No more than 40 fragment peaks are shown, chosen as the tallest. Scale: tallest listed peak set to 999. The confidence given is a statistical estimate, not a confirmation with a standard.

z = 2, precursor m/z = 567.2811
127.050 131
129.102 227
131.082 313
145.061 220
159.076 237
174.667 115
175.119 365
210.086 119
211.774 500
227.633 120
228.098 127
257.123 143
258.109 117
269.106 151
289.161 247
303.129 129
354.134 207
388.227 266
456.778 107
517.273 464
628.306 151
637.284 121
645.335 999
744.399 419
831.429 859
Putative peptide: GSGTSVQEVNR [very high, 99%]
Mods: none
Chemical formula: C44H76N16O19
Theoretical neutral mass: 1132.5473 Da
Error: +0.3 ppm
Share of listed intensity explained: 72%
Bonds covered: 8 of 10
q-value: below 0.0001
From protein: Signal recognition particle protein (ffh, P37105)
Protein positions: 405-415
Order not shown by the fragments: G1-S2, G3-T4
Labelled peaks:
175.119 → y1 +R
289.161 → y2 +N
388.227 → y3 +V
517.273 → y4 +E
645.335 → y5 +Q
744.399 → y6 +V
831.429 → y7 +S
145.061 → b2 +GS
303.129 → b4 +GT
628.306 → y5-NH3
127.050 → b2-H2O
131.082 → GT-CO internal
159.076 → GT internal
258.109 → QE internal

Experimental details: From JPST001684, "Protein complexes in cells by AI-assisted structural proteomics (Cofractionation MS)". Sample species: Bacillus subtilis subsp. subtilis str. 168. The sample: strain: 168. Enzyme: trypsin. Recorded on Q Exactive.